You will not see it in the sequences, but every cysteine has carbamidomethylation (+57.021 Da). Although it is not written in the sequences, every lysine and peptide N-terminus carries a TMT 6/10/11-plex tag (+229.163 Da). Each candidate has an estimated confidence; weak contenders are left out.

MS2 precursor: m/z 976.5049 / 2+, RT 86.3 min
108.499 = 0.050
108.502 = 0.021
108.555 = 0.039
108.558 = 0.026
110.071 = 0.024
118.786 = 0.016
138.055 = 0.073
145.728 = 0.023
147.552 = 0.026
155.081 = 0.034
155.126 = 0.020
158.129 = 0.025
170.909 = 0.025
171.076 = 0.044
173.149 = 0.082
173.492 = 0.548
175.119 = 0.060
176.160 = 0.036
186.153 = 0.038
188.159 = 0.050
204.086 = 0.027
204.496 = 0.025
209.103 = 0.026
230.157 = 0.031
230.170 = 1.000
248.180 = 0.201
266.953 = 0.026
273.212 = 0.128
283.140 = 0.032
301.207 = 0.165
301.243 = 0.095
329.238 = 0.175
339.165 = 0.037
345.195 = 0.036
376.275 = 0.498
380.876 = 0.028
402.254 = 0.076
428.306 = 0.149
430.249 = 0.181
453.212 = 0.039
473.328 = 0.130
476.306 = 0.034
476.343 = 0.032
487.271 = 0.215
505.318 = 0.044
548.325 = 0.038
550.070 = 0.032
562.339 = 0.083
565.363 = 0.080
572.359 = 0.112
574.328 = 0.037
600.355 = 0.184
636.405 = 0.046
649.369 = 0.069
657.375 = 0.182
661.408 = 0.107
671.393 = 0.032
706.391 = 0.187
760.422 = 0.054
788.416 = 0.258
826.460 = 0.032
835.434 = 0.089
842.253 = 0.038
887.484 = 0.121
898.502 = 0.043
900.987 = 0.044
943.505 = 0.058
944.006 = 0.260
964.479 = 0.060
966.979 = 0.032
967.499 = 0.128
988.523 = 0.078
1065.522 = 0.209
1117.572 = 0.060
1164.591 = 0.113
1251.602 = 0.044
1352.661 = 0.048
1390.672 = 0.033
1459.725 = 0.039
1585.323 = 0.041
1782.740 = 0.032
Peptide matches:
- AEGLGMVTEEGSGEK | very high
Chemical formula: C76[13C]8H140N18[15N]2O30S | Theoretical neutral mass: 1950.9974 Da | Intensity explained: 56% | Precursor neutral mass: 1950.995 Da | Residues the ladder does not order: none
Peak assignments:
* 230.170 = intact tag
* 273.212 = a1+
* 301.207 = b1+
* 376.275 = y1+
* 402.254 = a2+
* 430.249 = b2+
* 487.271 = b3+
* 505.318 = y2+
* 562.339 = y3+
* 572.359 = a4+
* 600.355 = b4+
* 649.369 = y4+
* 657.375 = b5+
* 706.391 = y5+
* 760.422 = a6+
* 788.416 = b6+
* 835.434 = y6+
* 887.484 = b7+
* 964.479 = y7+
* 967.499 = p-H2O++
* 988.523 = b8+
* 1065.522 = y8+
* 1117.572 = b9+
* 1164.591 = y9+
* 1352.661 = y11+
* 1390.672 = b12+

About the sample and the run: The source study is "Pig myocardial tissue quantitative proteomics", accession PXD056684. The sample analysed here came from Sus scrofa domesticus. Sample conditions: strain: Large White; material: myocardial tissue. The protease used was trypsin. These are HCD spectra acquired on Orbitrap Fusion.